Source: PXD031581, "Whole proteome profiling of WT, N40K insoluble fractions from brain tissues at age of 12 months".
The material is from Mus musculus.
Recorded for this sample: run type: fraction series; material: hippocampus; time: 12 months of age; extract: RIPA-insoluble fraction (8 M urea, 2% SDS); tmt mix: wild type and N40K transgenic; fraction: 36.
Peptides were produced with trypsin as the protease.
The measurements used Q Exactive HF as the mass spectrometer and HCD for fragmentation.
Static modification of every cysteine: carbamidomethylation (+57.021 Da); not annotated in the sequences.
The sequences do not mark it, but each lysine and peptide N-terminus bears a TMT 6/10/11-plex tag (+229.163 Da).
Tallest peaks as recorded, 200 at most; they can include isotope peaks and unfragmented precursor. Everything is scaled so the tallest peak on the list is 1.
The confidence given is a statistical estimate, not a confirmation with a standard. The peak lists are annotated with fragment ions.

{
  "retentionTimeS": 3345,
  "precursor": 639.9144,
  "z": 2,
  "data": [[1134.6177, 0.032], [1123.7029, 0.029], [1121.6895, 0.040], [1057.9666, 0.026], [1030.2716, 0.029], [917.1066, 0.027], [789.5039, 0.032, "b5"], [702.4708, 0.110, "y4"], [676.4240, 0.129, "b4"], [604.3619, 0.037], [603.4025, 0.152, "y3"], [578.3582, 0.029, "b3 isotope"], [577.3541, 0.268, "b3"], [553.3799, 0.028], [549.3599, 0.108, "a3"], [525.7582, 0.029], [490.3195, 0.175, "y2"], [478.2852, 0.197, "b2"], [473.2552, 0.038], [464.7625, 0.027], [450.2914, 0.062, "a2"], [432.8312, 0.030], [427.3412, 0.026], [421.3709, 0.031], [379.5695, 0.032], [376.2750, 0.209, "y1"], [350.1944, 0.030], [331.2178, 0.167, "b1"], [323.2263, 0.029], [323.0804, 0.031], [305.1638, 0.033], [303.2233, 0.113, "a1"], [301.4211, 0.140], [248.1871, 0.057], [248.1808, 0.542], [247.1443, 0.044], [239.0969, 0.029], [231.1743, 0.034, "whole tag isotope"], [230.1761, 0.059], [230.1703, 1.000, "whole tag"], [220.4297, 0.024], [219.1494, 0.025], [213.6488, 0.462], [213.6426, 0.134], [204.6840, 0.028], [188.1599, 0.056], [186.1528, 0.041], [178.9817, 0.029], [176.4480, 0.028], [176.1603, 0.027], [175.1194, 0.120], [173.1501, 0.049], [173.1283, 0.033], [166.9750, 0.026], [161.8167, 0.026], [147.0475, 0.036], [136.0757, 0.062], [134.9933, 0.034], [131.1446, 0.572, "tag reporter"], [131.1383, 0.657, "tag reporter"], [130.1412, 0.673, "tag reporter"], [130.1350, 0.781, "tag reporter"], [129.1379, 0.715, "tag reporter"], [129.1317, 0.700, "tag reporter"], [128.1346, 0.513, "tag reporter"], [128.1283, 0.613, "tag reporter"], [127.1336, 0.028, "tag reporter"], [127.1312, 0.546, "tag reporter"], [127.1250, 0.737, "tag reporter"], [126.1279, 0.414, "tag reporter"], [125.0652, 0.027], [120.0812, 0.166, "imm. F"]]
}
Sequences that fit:
1) TFVVLNK 99%
Modified residues: only the fixed ones; Share of listed intensity explained: 78%; Bond coverage: 6 of 6; Source protein: Sodium channel protein type 3 subunit alpha (Scn3a, A2ASI5); Protein's organism: Mus musculus